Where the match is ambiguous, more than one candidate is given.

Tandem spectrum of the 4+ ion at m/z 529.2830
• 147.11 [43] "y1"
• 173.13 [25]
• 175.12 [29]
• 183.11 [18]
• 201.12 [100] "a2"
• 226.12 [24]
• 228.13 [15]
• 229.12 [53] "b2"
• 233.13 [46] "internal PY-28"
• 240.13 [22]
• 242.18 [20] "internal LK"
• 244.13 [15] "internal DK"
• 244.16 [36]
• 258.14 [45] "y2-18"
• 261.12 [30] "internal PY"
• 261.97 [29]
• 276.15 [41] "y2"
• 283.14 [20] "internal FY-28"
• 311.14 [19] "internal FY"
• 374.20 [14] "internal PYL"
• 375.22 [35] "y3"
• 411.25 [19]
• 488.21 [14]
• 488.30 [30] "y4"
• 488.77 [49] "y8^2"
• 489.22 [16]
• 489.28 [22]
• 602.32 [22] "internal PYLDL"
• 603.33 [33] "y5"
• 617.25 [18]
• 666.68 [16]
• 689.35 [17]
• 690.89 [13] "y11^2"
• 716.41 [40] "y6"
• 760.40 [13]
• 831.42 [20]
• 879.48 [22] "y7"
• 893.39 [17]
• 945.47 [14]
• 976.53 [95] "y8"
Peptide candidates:
1. VEDDKFYLKPYLDLVEK	secure, 99%
PTMs: none
Formula: C100H152N20O30
Calculated mass: 2113.0983 Da
Share of listed intensity explained: 67%
Backbone bonds with an ion: 10 of 16
Neutral mass: 2113.103 Da
Residues whose order the peaks leave open: V1-E2, D3-F6, Y7-K9

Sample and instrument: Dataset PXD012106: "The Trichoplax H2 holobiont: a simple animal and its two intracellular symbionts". Sample origin: Trichoplax sp. H2. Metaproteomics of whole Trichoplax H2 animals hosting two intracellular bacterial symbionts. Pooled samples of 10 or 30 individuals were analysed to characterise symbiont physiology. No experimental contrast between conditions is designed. Sample details: material: whole animals. Protease for the digest: trypsin. For these measurements the instrument was Q Exactive and fragmentation was done by HCD.